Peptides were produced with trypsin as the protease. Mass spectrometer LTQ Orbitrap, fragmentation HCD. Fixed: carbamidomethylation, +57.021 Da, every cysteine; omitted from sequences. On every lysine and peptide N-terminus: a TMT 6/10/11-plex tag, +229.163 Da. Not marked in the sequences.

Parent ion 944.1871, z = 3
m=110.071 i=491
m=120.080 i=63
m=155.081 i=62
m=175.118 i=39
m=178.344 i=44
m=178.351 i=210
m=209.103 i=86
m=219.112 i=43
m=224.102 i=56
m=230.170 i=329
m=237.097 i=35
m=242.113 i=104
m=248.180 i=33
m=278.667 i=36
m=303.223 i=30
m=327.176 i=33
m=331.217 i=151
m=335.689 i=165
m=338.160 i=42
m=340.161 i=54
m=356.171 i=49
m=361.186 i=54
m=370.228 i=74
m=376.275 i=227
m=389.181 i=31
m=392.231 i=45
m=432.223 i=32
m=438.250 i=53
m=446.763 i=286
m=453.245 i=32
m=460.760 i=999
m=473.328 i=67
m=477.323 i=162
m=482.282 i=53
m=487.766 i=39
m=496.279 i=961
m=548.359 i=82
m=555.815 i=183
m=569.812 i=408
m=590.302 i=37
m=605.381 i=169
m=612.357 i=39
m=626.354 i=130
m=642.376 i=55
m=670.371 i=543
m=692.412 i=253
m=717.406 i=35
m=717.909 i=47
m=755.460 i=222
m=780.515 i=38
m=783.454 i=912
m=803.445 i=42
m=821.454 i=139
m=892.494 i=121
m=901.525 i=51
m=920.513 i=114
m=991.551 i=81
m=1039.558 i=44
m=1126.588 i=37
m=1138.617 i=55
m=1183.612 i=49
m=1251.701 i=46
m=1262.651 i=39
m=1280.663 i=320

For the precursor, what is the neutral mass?
2829.539 Da, where the mass equals 3 times (m/z − 1.00728).

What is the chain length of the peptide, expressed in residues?
23 amino acid residues.

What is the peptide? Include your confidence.
TPQNLHAFLISVPGSFAESGATK
Chance of being right: 99%

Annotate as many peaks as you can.
immonium H = 110.071 | immonium F = 120.080 | PG internal = 155.081 | HA internal = 209.103 | AF internal = 219.112 | PGS-H2O internal = 224.102 | tag ion = 230.170 | PGS internal = 242.113 | a1 = 303.223 | b1 = 331.217 | PQN internal = 340.161 | HAF internal = 356.171 | y1 = 376.275 | PGSF internal = 389.181 | PQNL internal = 453.245 | b6++ = 460.760 | y2 = 477.323 | b7-NH3++ = 487.766 | b7++ = 496.279 | y3 = 548.359 | b8++ = 569.812 | PQNLH internal = 590.302 | y4 = 605.381 | b9++ = 626.354 | a4 = 642.376 | b4 = 670.371 | y5 = 692.412 | b11-H2O++ = 717.406 | b11-H2O++ M+1 = 717.909 | a5 = 755.460 | b5 = 783.454 | y6-H2O = 803.445 | y6 = 821.454 | y7 = 892.494 | b6 = 920.513 | b7 = 991.551 | y8 = 1039.558 | y9 = 1126.588 | b8 = 1138.617 | y10 = 1183.612 | b9 = 1251.701 | y11-H2O = 1262.651 | y11 = 1280.663

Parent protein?
F-box/LRR-repeat protein 18 (FBXL18, Q96ME1, Homo sapiens), residues 258 to 280.

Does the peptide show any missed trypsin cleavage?
Missed cleavages: none.